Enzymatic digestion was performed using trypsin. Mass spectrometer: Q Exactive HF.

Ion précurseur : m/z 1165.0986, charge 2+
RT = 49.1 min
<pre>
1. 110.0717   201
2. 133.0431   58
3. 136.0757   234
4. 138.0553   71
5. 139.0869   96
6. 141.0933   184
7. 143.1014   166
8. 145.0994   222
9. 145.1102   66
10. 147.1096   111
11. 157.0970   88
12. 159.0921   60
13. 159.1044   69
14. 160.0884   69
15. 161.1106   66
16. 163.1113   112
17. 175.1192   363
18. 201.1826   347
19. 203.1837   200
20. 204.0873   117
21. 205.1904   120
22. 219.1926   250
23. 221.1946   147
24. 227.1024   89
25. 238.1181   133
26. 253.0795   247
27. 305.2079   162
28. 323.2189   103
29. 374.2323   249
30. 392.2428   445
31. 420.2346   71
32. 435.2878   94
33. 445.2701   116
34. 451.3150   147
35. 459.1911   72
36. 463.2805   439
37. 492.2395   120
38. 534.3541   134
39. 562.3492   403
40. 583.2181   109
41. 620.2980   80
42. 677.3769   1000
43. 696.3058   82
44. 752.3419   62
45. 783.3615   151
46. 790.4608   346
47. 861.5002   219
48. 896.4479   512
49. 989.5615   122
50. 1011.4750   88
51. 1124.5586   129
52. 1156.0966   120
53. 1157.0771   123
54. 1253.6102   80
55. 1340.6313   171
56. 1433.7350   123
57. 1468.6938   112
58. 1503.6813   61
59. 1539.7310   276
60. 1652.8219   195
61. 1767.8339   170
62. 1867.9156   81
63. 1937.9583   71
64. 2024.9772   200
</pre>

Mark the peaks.
677.3769: b(4); 896.4479: y(7); 392.2428: b(1); 463.2805: b(2); 562.3492: b(3); 175.1192: y(1); 790.4608: b(5); 1539.7310: y(13); 136.0757: Imm-Y; 861.5002: b(6); 1652.8219: y(14); 1340.6313: y(11); 1767.8339: y(15); 783.3615: y(6); 534.3541: a(3); 1124.5586: y(9); 1433.7350: b(11); 989.5615: b(7); 492.2395: y(4); 1156.0966: p-H2O++; 445.2701: b(2)-H2O; 1468.6938: y(12); 435.2878: a(2); 1011.4750: y(8); 1253.6102: y(10); 620.2980: y(5); 1937.9583: y(17)

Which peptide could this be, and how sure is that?
(itraq8)-SAVDIAQSELDIYQSTER
Match confidence: secure, 99%
Runners-up: n/a

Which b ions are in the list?
b1, b2, b3, b4, b5, b6, b7 and b11.